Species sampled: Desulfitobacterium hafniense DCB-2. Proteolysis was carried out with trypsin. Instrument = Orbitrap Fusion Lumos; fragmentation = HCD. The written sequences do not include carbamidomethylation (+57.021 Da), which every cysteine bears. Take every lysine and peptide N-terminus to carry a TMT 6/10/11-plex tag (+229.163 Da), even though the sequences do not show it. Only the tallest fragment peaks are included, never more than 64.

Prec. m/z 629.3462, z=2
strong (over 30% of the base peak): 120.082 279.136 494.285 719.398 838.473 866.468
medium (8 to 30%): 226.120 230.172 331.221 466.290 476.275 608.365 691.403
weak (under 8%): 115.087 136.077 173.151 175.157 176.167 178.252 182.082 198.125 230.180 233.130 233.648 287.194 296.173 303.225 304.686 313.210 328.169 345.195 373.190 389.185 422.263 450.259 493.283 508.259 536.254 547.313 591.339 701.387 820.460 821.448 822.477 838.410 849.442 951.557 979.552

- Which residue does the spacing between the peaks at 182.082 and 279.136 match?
  Between the peaks lies a gap of 97.054, matching proline (P), for which the residue mass is 97.053.

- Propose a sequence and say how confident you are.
  TYPQFIPY
Match probability: 0.99

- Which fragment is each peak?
  y1 = 182.08; y2 = 279.14; b1 = 331.22; b2 = 494.29; b3 = 591.34; b4 = 719.40; b5 = 866.47; b6 = 979.55; b2-H2O = 476.28; b4-H2O = 701.39; b5-NH3 = 849.44; a1 = 303.23; a2 = 466.29; a4 = 691.40; a5 = 838.47; a6 = 951.56; internal PQ-CO = 198.13; internal PQ = 226.12; internal PQF = 373.19; internal YPQ = 389.19; internal YPQF = 536.25; imm(F) = 120.08; imm(Y) = 136.08; whole tag = 230.17

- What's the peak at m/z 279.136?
  mz=279.136; ion=y2; description=the last 2 residues (PY), charge 1+

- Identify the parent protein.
  NADH-quinone oxidoreductase subunit D (nuoD, Q24UB8), residues 60 to 67.